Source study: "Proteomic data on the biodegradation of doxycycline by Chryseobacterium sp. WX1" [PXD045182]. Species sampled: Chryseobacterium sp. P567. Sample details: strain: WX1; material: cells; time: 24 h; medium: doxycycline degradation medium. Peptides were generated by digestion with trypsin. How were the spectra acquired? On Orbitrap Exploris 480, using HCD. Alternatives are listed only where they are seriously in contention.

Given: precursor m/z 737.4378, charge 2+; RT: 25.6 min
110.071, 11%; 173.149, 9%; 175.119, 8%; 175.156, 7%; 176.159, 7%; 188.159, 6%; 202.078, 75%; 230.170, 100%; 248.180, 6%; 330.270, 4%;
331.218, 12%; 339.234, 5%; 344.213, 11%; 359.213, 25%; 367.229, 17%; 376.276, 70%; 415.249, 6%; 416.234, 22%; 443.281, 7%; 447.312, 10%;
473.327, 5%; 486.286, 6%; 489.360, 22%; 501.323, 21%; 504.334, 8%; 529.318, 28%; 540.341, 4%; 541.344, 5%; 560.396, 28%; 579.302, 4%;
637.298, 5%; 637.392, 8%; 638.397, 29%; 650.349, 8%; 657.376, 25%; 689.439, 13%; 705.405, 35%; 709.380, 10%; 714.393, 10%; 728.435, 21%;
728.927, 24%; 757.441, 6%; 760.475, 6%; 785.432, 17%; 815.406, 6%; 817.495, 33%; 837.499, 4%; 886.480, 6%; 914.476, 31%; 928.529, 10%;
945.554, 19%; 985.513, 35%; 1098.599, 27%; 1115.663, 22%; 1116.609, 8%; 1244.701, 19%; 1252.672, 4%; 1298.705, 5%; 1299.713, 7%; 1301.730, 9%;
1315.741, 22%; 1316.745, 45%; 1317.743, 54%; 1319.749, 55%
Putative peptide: (+229.16)-EGIQGAEAIK(+229.16)
Match confidence: almost certain, 99%
Modifications: a TMT 6/10/11-plex tag on the N-terminus and a TMT 6/10/11-plex tag on K10
Molecular formula: C59[13C]8H114N14[15N]2O20
Calculated monoisotopic mass: 1472.8604 Da
Error: +0.4 ppm
Bonds covered: 9 of 9
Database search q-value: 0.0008
Measured neutral mass: 1472.861 Da
Labelled peaks:
whole tag 230.170
a1 331.218
b1 359.213
y1 376.276
b2 416.234
y2 489.360
a3 501.323
b3 529.318
y3 560.396
b4 657.376
y4 689.439
b5 714.393
prec-H2O²⁺ 728.435
prec-NH3²⁺ 728.927
a6 757.441
y5 760.475
b6 785.432
y6 817.495
a7 886.480
b7 914.476
y7-NH3 928.529
y7 945.554
b8 985.513
b9 1098.599
y9 1115.663